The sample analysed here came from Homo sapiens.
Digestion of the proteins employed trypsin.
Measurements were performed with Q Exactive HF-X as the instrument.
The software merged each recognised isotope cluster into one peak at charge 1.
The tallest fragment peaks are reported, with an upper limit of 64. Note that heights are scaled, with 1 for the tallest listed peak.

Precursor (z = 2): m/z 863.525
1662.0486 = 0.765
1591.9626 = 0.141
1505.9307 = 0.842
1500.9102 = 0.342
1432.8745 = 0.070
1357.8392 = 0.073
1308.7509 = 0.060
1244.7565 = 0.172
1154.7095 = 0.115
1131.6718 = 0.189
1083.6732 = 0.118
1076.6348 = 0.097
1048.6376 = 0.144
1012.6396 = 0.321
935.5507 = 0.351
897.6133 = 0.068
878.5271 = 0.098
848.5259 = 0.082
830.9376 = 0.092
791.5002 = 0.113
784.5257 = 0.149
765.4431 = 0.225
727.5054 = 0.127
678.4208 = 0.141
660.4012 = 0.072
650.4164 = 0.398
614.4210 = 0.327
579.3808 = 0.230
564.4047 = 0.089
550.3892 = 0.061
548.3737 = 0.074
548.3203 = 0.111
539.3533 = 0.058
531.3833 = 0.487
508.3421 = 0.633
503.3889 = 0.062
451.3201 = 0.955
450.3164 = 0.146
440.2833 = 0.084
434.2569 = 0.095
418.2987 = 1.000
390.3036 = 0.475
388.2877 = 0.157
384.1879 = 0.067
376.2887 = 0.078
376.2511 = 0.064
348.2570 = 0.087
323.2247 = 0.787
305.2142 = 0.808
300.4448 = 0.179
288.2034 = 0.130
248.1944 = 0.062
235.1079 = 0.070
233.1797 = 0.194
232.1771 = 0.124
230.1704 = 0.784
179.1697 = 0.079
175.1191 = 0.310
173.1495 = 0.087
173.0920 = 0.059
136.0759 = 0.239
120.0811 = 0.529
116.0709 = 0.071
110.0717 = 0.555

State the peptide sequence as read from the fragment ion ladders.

Precursor neutral mass is 1725.035 Da (m/z 863.525, charge state 2+).

y ions in order from the C-terminus, measured from water plus a proton (19.018):
y1 451.3201: +432.3023 = K(+304.21)
y2 508.3421: +57.0220 = G
y3 579.3808: +71.0387 = A
y4 650.4164: +71.0356 = A
y5 765.4431: +115.0267 = D
y6 878.5271: +113.0840 = L/I
y7 935.5507: +57.0236 = G
y8 1048.6376: +113.0869 = L/I
y10 1308.7509: +260.1133 = tentatively L/I + M(+15.99), or P + Y, order unknown
The whole peptide (MH+) lies 417.29 above the last y ion, matching L/I with the terminal +304.21

Beginning at a proton (1.007), read the b ions from the N-terminus:
b1 418.2987: +417.2914 = L/I with the terminal +304.21
b2 531.3833: +113.0846 = L/I
b3 678.4208: +147.0375 = M(+15.99)
b4 791.5002: +113.0794 = L/I
b5 848.5259: +57.0257 = G
b7 1076.6348: +228.1089 = tentatively D + L/I, or E + V, or M + P, order unknown

The match is the peptide (tmtpro)-ILM(ox)LGLDAAGK(tmtpro). Its calculated mass is 1725.036 Da. The steps do not tell L from I, so the letters chosen there are not shown by the ladders.

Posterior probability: 0.99
Peak identities:
ion	m/z
cleaved tag	305.2142
a1	390.3036
b1	418.2987
y1	451.3201
a2	503.3889
y2	508.3421
b2	531.3833
y3	579.3808
b3-CH4SO	614.4210
y4	650.4164
b3	678.4208
b4-CH4SO	727.5054
y5	765.4431
b5-CH4SO	784.5257
b4	791.5002
b5	848.5259
y6	878.5271
b6-CH4SO	897.6133
y7	935.5507
b7-CH4SO	1012.6396
y8	1048.6376
b7	1076.6348
b8-CH4SO	1083.6732
y9-CH4SO	1131.6718
b9-CH4SO	1154.7095
y10-CH4SO	1244.7565
y10	1308.7509